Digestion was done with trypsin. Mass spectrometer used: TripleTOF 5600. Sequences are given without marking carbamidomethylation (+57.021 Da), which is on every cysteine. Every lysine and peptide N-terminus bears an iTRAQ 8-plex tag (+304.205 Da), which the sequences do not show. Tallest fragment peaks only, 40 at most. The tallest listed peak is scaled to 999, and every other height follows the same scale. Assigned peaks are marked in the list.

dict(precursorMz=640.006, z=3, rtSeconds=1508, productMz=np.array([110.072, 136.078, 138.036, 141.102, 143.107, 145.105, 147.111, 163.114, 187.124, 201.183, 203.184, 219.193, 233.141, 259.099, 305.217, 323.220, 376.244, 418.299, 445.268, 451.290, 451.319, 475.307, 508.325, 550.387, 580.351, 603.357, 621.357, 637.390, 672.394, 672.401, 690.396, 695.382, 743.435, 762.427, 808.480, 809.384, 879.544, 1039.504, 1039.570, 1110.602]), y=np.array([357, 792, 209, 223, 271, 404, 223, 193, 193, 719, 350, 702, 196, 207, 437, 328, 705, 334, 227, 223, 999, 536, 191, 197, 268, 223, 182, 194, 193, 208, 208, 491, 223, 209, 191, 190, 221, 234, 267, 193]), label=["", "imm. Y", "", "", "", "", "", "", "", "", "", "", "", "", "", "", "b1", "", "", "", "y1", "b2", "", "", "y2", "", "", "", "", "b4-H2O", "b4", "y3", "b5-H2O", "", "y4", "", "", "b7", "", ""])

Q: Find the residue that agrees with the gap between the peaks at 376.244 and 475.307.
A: Taking the difference yields 99.063, in agreement with valine (V), residue mass 99.068.

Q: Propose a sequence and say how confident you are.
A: AVQSAYDALDEK - 99%

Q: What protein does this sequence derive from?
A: Heat shock 70 kDa protein, mitochondrial (Ahy_A10g050887, A0A445BAR6), residues 827 to 838 (not unique: other genes encoding it, 1).

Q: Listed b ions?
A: b1, b2, b4 and b7.

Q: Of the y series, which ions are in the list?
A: y1, y2, y3 and y4.